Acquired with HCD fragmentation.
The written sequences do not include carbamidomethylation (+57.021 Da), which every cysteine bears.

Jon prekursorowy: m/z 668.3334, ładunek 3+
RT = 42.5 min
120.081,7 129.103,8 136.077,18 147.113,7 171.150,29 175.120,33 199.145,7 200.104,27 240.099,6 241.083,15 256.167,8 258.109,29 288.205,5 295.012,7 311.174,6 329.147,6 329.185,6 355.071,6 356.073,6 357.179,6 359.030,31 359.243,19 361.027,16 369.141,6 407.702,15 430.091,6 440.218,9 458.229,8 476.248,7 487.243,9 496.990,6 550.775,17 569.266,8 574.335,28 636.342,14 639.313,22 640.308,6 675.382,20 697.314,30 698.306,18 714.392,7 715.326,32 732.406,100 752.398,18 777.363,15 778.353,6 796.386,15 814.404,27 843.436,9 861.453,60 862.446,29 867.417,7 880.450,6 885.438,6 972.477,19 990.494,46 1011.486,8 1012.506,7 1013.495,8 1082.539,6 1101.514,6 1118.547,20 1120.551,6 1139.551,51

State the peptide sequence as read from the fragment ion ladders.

Precursor m/z 668.3334 at 3+ works out to 2001.978 Da neutral mass.

y series, read from the C-terminus, starting from water plus a proton (19.018):
y1 175.120: +156.102 = R
y2 288.205: +113.085 = L/I
y3 359.243: +71.038 = A
y5 574.335: +215.092 = a gap consistent with N + T, or Q + S
y6 675.382: +101.047 = T
y7 732.406: +57.024 = G
y8 861.453: +129.047 = E
y9 990.494: +129.041 = E
y10 1118.547: +128.053 = Q
Subtracting the last y ion from MH+: 884.44 = a gap (residues unknown)

For the b series, read from the N-terminus and start from a proton (1.007):
b 329.185: +328.178 = a gap (residues unknown)
b 458.229: +129.044 = E
b 715.326: +257.097 = a gap consistent with A + W, or C(+57.02) + P, or E + Q
b 814.404: +99.078 = V
b 885.438: +71.034 = A
b 1013.495: +128.057 = Q

That gives (328.178 Da)E(257.097 Da)VAQEEGT(215.092 Da)ALR; these steps do not settle the rest. Read L as L or I.

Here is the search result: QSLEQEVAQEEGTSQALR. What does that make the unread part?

- QSL: calculated 328.175, observed 328.178
- QE: calculated 257.101, observed 257.097
- SQ: calculated 215.091, observed 215.092
The whole peptide comes to 2001.960 Da, against 2001.978 measured.

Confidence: firm, 99%
Fragment matches: 732.406 y7; 861.453 y8; 990.494 y9; 175.120 y1; 715.326 b6; 697.314 b6-H2O; 258.109 internal-EQ; 574.335 y5; 200.104 internal-AQ; 814.404 b7; 1118.547 y10; 675.382 y6; 972.477 y9-H2O; 359.243 y3; 698.306 b6-NH3; 550.775 y10-H2O++; 796.386 b7-H2O; 843.436 y8-H2O; 440.218 b4-H2O; 458.229 b4; 569.266 b5-NH3; 1013.495 b9; 714.392 y7-H2O; 329.147 internal-AQE; 885.438 b8; 329.185 b3; 240.099 internal-EQ-H2O; 357.179 internal-QEV; 311.174 b3-H2O; 288.205 y2